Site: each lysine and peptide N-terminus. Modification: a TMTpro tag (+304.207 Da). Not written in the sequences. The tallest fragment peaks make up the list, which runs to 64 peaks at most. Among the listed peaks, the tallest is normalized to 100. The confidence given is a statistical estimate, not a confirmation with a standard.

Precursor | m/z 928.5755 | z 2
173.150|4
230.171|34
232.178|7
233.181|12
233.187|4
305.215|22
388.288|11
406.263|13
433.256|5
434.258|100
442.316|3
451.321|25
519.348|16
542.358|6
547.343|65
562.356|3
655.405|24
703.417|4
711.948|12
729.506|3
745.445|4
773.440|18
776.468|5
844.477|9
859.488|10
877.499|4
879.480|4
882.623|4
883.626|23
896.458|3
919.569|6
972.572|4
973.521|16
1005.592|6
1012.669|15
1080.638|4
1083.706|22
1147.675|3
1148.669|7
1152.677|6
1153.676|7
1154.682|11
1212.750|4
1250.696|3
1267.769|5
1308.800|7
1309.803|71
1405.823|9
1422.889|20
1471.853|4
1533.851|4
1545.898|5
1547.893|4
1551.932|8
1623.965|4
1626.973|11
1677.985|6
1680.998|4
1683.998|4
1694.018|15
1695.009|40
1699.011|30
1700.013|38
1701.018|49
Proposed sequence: ELPEAEKK (99%)
Molecular formula: C65[13C]21H145N13[15N]6O24 | Monoisotopic mass: 1855.1236 Da | Matched intensity: 57% | From protein: Transcription factor A, mitochondrial (Tfam, P40630) | Position in protein: 89-96 | Protein's organism: Mus musculus | Neutral mass: 1855.136 Da
Fragment assignments: 305.22 is intact tag | 406.26 is a1+ | 434.26 is b1+ | 451.32 is y1+ | 519.35 is a2+ | 542.36 is y4++ | 547.34 is b2+ | 562.36 is internal EK | 655.41 is y6++ | 703.42 is b7++ | 711.95 is y7++ | 745.45 is a4+ | 773.44 is b4+ | 844.48 is b5+ | 859.49 is internal PEAEK | 883.63 is y2+ | 919.57 is prec-H2O++ | 973.52 is b6+ | 1012.67 is y3+ | 1083.71 is y4+ | 1212.75 is y5+ | 1309.80 is y6+ | 1405.82 is b7+ | 1422.89 is y7+

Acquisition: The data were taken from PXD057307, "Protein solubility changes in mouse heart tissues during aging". This one is from Mus musculus. Sample conditions: material: heart tissue; fraction: 31. Enzymatic digestion was performed using trypsin. Measured on Q Exactive HF (HCD).